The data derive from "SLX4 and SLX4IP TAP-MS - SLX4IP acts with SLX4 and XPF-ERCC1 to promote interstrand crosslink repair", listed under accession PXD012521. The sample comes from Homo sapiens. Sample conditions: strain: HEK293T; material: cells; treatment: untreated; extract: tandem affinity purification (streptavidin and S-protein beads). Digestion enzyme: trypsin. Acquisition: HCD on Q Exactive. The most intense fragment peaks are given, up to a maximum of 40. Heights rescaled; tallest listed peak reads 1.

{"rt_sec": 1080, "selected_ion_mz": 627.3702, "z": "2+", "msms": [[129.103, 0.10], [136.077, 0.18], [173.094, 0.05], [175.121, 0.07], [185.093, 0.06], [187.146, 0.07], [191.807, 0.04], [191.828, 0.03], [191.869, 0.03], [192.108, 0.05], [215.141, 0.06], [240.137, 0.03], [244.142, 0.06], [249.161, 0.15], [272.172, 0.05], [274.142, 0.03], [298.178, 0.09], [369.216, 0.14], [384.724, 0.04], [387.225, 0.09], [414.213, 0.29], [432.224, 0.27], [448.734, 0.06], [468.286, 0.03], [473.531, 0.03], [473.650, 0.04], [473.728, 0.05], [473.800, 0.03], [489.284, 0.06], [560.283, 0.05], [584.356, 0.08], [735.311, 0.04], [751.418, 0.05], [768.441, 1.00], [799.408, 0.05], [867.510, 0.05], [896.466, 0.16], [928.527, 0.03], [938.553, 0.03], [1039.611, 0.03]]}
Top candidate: LTTAVPSPSKPR
Certainty: firm
Modified residues: none
Matched intensity: 53%
Bonds covered: 7 of 11
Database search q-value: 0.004
Protein match: Structure-specific endonuclease subunit SLX4 (SLX4, Q8IY92)
Residues: 193-204
Species: Homo sapiens
Measured neutral mass: 1252.726 Da
Termini: one end was not made by the enzyme
Residues whose order the peaks leave open: L1-T2, P6-S7, P8-K10
Explained peaks: {"y7": 768.44, "b4-H2O": 369.22, "b4": 387.23, "b3-H2O": 298.18, "y5": 584.36, "a2": 187.15, "y1": 175.12, "b2": 215.14, "PS internal": 185.09, "y2": 272.17, "y8": 867.51, "TA internal": 173.09, "y7-NH3": 751.42, "y7(2+)": 384.72, "TTA internal": 274.14, "y10": 1039.61, "y9": 938.55, "b5-H2O": 468.29}